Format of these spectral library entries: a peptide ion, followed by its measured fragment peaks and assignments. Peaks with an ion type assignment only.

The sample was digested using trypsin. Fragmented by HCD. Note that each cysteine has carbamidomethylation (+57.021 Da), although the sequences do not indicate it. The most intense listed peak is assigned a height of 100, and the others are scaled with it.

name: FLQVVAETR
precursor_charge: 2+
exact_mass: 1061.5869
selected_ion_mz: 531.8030
mz: [233.164,802.439,674.382,575.313,276.167,476.247,261.159,175.119,785.420,392.720,242.149,389.218]
rel_int: [100,81,75,75,48,43,33,28,28,14,11,11]
label: ["a2","y7","y6","y5","y2","y4","b2","y1","y7-NH3","y7-H2O²⁺","int(LQ)","b3"]
Match confidence: 99%